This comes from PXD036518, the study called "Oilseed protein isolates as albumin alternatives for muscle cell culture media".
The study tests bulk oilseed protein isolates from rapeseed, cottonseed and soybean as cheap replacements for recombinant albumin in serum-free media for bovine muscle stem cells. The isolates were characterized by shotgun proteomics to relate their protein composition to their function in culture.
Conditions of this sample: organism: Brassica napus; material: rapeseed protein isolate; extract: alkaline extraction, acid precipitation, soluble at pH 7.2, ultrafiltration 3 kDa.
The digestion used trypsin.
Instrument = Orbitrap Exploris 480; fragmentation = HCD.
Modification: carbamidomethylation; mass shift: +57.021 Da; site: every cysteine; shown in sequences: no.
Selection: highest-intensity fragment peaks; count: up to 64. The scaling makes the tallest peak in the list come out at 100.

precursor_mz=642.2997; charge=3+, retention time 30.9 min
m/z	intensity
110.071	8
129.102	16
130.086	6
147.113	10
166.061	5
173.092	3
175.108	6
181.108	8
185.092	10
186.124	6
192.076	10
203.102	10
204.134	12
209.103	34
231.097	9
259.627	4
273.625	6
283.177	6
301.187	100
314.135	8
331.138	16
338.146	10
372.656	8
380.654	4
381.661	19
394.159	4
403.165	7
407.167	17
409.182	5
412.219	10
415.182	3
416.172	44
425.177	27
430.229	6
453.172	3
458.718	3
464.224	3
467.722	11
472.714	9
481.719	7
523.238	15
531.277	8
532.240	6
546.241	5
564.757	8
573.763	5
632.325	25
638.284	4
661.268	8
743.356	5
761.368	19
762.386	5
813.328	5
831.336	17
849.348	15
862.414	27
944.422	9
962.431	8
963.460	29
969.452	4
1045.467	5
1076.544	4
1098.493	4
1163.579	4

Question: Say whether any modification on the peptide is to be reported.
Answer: No, none to report.

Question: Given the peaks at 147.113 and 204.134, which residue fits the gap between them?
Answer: That is a gap of 57.021, so it matches glycine (G) (residue mass 57.021).

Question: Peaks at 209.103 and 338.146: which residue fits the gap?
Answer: They sit 129.043 apart, and that matches glutamate (E) (residue mass 129.043).

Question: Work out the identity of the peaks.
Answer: 301.187 [y3+] | 416.172 [b8-H2O++] | 209.103 [b2+] | 963.460 [y9+] | 862.414 [y8+] | 425.177 [b8++] | 632.325 [y6+] | 381.661 [b7++] | 761.368 [y7+] | 831.336 [b8-H2O+] | 129.102 [y1-H2O+] | 331.138 [b6++] | 849.348 [b8+] | 523.238 [b10-H2O++] | 204.134 [y2+] | 338.146 [b3+] | 412.219 [y4-H2O+] | 203.102 [internal TT] | 185.092 [internal TT-H2O] | 147.113 [y1+] | 472.714 [b9-H2O++] | 231.097 [internal TE] | 944.422 [b9-H2O+] | 962.431 [b9+] | 110.071 [Imm-H] | 181.108 [a2+] | 531.277 [y5+] | 372.656 [b7-H2O++] | 661.268 [b6+] | 481.719 [b9++] | 532.240 [b10++] | 186.124 [y2-H2O+] | 430.229 [y4+] | 273.625 [b5++] | 283.177 [y3-H2O+] | 175.108 [internal TT-CO] | 130.086 [y1-NH3+] | 546.241 [b5+] | 409.182 [b4+] | 1045.467 [b10-H2O+] | 573.763 [b11-H2O++] | 743.356 [y7-H2O+] | 1076.544 [y10+] | 1163.579 [y11+] | 638.284 [b12-H2O++] | 453.172 [internal EAHD]

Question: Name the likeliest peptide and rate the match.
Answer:
  AHEAHDTSLTTETTEPGK	99%

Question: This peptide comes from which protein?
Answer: Oleosin S2-2 (S2, C3S7F1, Brassica napus), residues 166 to 183; number of other genes with the same peptide: 1.

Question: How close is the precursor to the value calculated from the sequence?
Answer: A theoretical m/z of 642.3009 puts the error at -1.9 ppm.

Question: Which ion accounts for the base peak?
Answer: m/z: 301.187 | Ion: y3+ | Description: the last 3 residues (PGK), charge 1+